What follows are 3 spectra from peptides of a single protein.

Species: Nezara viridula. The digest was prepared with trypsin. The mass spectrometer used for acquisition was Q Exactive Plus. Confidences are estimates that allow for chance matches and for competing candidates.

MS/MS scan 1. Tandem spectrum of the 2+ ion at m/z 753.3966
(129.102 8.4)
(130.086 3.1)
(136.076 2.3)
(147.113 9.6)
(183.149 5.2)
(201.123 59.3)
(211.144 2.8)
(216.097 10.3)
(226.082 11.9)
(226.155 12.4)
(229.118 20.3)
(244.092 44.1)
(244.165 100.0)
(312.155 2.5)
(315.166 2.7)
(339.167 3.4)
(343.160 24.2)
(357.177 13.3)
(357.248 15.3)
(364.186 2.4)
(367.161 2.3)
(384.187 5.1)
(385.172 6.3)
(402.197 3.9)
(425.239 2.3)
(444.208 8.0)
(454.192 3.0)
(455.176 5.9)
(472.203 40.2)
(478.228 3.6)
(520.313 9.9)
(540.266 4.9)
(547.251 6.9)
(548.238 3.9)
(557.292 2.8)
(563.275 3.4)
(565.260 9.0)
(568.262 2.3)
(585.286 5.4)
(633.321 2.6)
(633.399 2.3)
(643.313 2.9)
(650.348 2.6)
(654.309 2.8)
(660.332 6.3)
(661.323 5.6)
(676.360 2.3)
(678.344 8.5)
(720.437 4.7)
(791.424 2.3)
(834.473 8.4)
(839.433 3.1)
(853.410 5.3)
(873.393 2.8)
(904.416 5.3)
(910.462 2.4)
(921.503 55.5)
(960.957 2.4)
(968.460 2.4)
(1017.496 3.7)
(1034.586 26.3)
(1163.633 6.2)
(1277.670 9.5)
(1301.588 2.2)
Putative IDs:
- DINEISNSIYIPK - almost certain
Assignments: 129.102 (y1-H2O); 130.086 (y1-NH3); 136.076 (Imm-Y); 147.113 (y1); 183.149 (IP-CO internal); 201.123 (a2); 211.144 (IP internal); 216.097 (NE-CO internal); 226.082 (NE-H2O internal); 226.155 (y2-H2O); 229.118 (b2); 244.092 (NE internal); 244.165 (y2); 315.166 (a3); 339.167 (INE-H2O internal); 343.160 (b3); 357.177 (INE internal); 357.248 (y3); 364.186 (SIY internal); 402.197 (ISNS internal); 444.208 (a4); 454.192 (b4-H2O); 455.176 (b4-NH3); 472.203 (b4); 478.228 (NSIY internal); 520.313 (y4); 557.292 (a5); 568.262 (b5-NH3); 585.286 (b5); 633.399 (y5); 654.309 (b6-H2O); 834.473 (y7); 873.393 (b8); 921.503 (y8); 968.460 (b9-H2O); 1034.586 (y9); 1163.633 (y10); 1277.670 (y11)

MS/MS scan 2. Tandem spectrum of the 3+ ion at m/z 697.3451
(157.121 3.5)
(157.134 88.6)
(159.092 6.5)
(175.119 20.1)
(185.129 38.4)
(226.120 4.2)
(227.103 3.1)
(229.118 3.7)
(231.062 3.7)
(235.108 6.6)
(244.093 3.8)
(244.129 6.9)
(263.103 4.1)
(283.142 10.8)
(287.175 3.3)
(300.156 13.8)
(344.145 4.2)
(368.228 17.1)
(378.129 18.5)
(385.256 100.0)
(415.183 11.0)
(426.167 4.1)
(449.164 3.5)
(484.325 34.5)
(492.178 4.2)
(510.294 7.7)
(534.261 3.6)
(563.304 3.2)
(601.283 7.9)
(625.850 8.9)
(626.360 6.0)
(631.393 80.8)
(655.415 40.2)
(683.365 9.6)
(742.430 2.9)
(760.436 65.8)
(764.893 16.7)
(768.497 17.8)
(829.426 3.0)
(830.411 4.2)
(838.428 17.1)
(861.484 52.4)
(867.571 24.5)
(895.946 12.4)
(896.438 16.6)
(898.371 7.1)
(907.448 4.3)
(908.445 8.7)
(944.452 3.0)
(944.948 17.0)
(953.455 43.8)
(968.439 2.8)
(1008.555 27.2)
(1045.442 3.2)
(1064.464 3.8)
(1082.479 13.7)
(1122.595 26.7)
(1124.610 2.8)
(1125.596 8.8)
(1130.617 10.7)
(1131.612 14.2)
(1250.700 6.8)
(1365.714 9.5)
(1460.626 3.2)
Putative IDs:
- ALDDFYDKNFTEFVPLR - almost certain
Assignments: 157.134 (a2); 175.119 (y1); 185.129 (b2); 229.118 (LD internal); 231.062 (DD internal); 235.108 (DF-CO internal); 244.129 (DK internal); 263.103 (DF internal); 300.156 (b3); 344.145 (LDD internal); 368.228 (y3-NH3); 378.129 (DDF internal); 385.256 (y3); 415.183 (b4); 426.167 (DFY internal); 484.325 (y4); 625.850 (y10++); 631.393 (y5); 683.365 (y11++); 742.430 (y6-H2O); 760.436 (y6); 764.893 (y12++); 829.426 (y13-H2O++); 838.428 (y13++); 861.484 (y7); 895.946 (y14++); 944.452 (y15-H2O++); 944.948 (y15-NH3++); 953.455 (y15++); 968.439 (b8); 1008.555 (y8); 1064.464 (b9-H2O); 1082.479 (b9); 1122.595 (y9); 1250.700 (y10); 1365.714 (y11)

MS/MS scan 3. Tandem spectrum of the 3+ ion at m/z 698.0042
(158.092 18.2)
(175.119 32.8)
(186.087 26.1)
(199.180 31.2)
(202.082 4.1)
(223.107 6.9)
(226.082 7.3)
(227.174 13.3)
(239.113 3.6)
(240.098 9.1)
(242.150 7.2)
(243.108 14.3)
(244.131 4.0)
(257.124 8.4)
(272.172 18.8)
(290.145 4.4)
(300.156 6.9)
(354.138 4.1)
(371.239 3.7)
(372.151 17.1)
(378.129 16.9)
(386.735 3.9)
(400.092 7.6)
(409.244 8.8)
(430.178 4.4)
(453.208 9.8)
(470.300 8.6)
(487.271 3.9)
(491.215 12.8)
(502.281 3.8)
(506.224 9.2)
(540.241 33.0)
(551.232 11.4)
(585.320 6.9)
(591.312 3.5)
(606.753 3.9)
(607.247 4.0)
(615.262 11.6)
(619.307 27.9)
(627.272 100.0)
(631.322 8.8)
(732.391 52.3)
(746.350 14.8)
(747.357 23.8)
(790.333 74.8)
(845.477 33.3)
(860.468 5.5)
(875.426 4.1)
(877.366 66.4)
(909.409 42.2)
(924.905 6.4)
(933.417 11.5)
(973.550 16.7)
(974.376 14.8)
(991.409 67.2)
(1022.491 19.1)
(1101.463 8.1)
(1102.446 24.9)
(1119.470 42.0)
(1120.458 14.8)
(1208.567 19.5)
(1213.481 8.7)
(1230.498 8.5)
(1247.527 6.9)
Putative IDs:
- LLKDDFLQQNSYSSYDR - almost certain
Assignments: 158.092 (y1-NH3); 175.119 (y1); 199.180 (a2); 202.082 (NS internal); 227.174 (b2); 242.150 (LQ internal); 243.108 (QN internal); 244.131 (KD internal); 257.124 (QQ internal); 290.145 (y2); 378.129 (DDF internal); 430.178 (y7-H2O++); 453.208 (y3); 470.300 (b4); 487.271 (b8++); 491.215 (DDFL internal); 506.224 (KDDF internal); 540.241 (y4); 551.232 (y9-H2O++); 585.320 (b5); 615.262 (y10-H2O++); 627.272 (y5); 732.391 (b6); 790.333 (y6); 845.477 (b7); 877.366 (y7); 924.905 (y15-NH3++); 933.417 (y15++); 974.376 (y8-NH3); 991.409 (y8); 1101.463 (y9-H2O); 1102.446 (y9-NH3); 1119.470 (y9); 1230.498 (y10-NH3); 1247.527 (y10)

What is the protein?
H(+)-transporting two-sector ATPase (NEZAVI_LOCUS10149, A0A9P0HFF8).

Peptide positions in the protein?
DINEISNSIYIPK (105-117), ALDDFYDKNFTEFVPLR (456-472), LLKDDFLQQNSYSSYDR (510-526).

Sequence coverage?
8% (47 of 613 residues).